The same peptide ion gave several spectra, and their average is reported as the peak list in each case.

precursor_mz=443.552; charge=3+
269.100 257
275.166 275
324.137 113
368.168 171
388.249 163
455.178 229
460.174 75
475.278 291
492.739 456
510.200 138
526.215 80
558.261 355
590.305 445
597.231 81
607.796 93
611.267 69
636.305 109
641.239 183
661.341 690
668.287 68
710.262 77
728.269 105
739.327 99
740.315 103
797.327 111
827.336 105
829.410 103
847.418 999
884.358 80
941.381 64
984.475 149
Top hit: GGVMHWADSIGAK
Conf.: 99%
Formula: C58H89N17O17S
Calculated mass: 1327.6343 Da
Matched intensity: 86%
Order taken from the database: G11-K13
Fragment matches:
275.166: y_3
388.249: y_4
475.278: y_5
590.305: y_6
661.341: y_7
847.418: y_8
984.475: y_9
492.739: y_9^2
558.261: y_10^2
607.796: y_11^2
636.305: y_12^2
668.287: b_6
739.327: b_7
941.381: b_9
829.410: y_8-H2O
269.100: internal-MH
324.137: internal-HW
368.168: internal-VMH
455.178: internal-MHW
460.174: internal-WADS
510.200: internal-HWAD
526.215: internal-MHWA

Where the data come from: Organism: Zea mays. Peptides were fragmented with CID.